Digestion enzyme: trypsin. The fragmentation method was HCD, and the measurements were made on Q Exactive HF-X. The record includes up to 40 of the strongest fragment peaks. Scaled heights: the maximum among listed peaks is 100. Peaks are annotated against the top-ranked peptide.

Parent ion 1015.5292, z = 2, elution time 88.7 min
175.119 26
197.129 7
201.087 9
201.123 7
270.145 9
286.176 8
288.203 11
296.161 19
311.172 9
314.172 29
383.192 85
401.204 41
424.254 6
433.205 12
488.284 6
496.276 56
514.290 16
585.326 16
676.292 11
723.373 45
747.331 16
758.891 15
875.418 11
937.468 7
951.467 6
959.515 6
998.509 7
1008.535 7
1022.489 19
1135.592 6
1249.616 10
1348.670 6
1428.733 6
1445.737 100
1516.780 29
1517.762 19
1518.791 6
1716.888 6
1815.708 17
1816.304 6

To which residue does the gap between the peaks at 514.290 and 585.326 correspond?
The spacing comes out at 71.036. That corresponds to alanine (A), residue mass 71.037.

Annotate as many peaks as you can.
175.119 -> y1, 433.205 -> y3, 676.292 -> y6, 747.331 -> y7, 875.418 -> y8, 1022.489 -> y9, 1249.616 -> y11, 1348.670 -> y12, 1445.737 -> y13, 723.373 -> y13^2, 1516.780 -> y14, 758.891 -> y14^2, 1716.888 -> y16, 201.087 -> b2, 314.172 -> b3, 401.204 -> b4, 514.290 -> b5, 585.326 -> b6, 296.161 -> b3-H2O, 383.192 -> b4-H2O, 496.276 -> b5-H2O, 286.176 -> a3, 197.129 -> int(PV), 201.123 -> int(SL), 311.172 -> int(PVN), 424.254 -> int(PVNI)

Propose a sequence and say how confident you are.
(ac)-ASLSLAPVNIFKAGADEER (confidence 99%)

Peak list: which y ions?
y1, y3, y6, y7, y8, y9, y11, y12, y13, y14 and y16.

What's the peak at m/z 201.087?
m/z: 201.087 | Ion: b2 | Description: the first 2 residues (AS), charge 1+